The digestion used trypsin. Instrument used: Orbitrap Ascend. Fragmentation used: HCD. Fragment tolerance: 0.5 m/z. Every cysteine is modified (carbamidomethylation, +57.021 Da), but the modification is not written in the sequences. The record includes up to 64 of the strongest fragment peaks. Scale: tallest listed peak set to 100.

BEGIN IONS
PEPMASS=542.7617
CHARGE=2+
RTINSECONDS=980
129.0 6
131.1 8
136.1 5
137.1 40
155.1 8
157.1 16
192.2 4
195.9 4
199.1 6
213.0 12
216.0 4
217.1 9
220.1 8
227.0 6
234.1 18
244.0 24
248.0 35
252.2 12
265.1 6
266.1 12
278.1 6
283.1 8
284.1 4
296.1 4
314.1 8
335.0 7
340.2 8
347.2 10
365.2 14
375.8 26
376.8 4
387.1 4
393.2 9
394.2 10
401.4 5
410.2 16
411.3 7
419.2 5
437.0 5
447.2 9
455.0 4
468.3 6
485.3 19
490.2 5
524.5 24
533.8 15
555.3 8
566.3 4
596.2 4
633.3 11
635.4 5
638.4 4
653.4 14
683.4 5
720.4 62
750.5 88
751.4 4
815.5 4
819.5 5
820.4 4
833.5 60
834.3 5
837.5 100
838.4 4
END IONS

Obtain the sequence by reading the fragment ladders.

For the precursor at m/z 542.7617 in charge state 2+, the neutral mass is 1083.509 Da.

y-ion ladder, read starting at the C-terminus, from H2O plus a proton (19.018):
y? 155.1: +136.1 = a gap, left open
y? 283.1: +128.0 = K/Q
y? 411.3: +128.2 = K/Q
y? 524.5: +113.2 = L/I
y? 653.4: +128.9 = E
y? 750.5: +97.1 = P
y? 837.5: +87.0 = S
End of the y ladder to MH+: 247.0 = perhaps C(+57.02) + S (order unknown)

From these steps alone: {247.0}SPEL(K/Q)(K/Q){136.1}. Read L as L or I.

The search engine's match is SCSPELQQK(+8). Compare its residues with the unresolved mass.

The gap of 247.0 is SC(cam), calculated 247.063.
The gap of 136.1 is K(+8), calculated 136.109.
Calculated mass 1083.511 Da; observed 1083.509 Da.

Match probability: 99%
Peak identities:
837.5	y7
750.5	y6
137.1	y1-H2O
248.0	b2
375.8	y6(2+)
524.5	y4
410.2	y7-H2O(2+)
533.8	p-H2O(2+)
653.4	y5
266.1	y2-NH3
394.2	y3-NH3
393.2	y3-H2O
283.1	y2
220.1	a2
155.1	y1
411.3	y3
265.1	y2-H2O
819.5	y7-H2O
419.2	y7(2+)
635.4	y5-H2O
751.4	y6 iso1
838.4	y7 iso1